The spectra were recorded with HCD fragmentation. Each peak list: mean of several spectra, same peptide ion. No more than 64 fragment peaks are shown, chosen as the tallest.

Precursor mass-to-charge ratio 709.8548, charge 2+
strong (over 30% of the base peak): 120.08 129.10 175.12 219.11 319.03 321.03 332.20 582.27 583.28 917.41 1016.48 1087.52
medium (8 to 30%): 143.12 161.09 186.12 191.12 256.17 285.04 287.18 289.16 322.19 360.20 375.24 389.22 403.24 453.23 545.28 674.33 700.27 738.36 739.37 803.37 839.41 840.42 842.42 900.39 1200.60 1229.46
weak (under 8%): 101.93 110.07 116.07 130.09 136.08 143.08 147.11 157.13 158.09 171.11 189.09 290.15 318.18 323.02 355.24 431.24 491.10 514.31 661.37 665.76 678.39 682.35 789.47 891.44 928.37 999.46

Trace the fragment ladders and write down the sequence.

In neutral form, the 2+ precursor at m/z 709.8548 has a mass of 1417.695 Da.

y series (read from the C-terminus; start 19.018, water plus a proton):
y1 175.12: +156.10 = R
y? 289.16: +114.04 = perhaps N, or G + G
y? 360.20: +71.04 = A
y? 431.24: +71.04 = A
y? 545.28: +114.04 = N
y? 674.33: +129.05 = E
y? 803.37: +129.04 = E
y? 917.41: +114.04 = N
y? 1016.48: +99.07 = V
y? 1087.52: +71.04 = A
y? 1200.60: +113.08 = L/I
Subtract the last y ion from the whole peptide (MH+): 218.10 = a gap that may be A + F (this step gives no order)

b ladder (N-terminus first), start = proton (1.007):
b2 219.11: +218.10 = a gap that may be A + F (this step gives no order)
b3 332.20: +113.09 = L/I
b4 403.24: +71.04 = A

Together the steps give [218.10]LAVNEENAA[114.04]R, with each open stretch written as its mass. Read L as L or I.

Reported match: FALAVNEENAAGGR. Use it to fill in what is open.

- FA: calculated 218.106, observed 218.10
- GG: calculated 114.043, observed 114.04
Whole peptide: calculated 1417.695 Da, measured 1417.695.

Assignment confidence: secure
Explained peaks: 120.08 is imm(F), 143.08 is internal AA, 143.12 is internal AV-CO, 158.09 is y1-NH3, 171.11 is internal AV, 175.12 is y1, 191.12 is a2, 219.11 is b2, 256.17 is internal ALA, 289.16 is y3, 332.20 is b3, 355.24 is internal ALAV, 360.20 is y4, 375.24 is a4, 403.24 is b4, 431.24 is y5, 545.28 is y6, 674.33 is y7, 803.37 is y8, 900.39 is y9-NH3, 917.41 is y9, 999.46 is y10-NH3, 1016.48 is y10, 1087.52 is y11, 1200.60 is y12